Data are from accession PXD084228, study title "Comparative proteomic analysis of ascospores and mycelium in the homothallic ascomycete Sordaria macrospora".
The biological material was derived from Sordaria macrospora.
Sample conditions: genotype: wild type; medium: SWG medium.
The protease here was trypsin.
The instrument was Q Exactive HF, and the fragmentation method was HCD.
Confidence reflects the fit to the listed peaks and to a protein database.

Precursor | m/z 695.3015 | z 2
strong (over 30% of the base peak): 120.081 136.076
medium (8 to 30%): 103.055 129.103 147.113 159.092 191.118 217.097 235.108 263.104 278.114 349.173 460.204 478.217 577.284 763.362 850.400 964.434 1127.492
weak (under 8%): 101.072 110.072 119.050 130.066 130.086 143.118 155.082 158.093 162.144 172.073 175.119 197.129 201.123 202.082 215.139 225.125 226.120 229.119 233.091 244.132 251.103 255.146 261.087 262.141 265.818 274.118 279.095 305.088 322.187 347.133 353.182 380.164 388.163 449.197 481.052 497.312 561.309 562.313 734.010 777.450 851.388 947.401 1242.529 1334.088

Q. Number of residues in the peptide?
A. 11 residues in total.

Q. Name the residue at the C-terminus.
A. K (lysine).

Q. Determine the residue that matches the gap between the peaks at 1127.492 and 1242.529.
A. It works out to 115.037, which fits aspartate (D) (residue mass 115.027).

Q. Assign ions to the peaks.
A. 147.113 = y1 | 262.141 = y2 | 349.173 = y3 | 478.217 = y4 | 577.284 = y5 | 763.362 = y6 | 850.400 = y7 | 964.434 = y8 | 1127.492 = y9 | 1242.529 = y10 | 263.104 = b2 | 129.103 = y1-H2O | 130.086 = y1-NH3 | 244.132 = y2-H2O | 460.204 = y4-H2O | 947.401 = y8-NH3 | 235.108 = a2 | 201.123 = internal-VE-CO | 202.082 = internal-NS | 229.119 = internal-VE | 274.118 = internal-SW | 278.114 = internal-YN | 388.163 = internal-NSW | 120.081 = imm(F) | 136.076 = imm(Y) | 159.092 = imm(W)

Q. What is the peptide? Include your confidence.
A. {"FDYNSWVESDK": "very high"}

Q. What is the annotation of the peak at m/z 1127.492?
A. m/z 1127.492 is y9: the last 9 residues (YNSWVESDK), charge 1+.

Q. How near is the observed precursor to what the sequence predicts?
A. The m/z should be 695.3015 in theory, so the error is 0.0 ppm.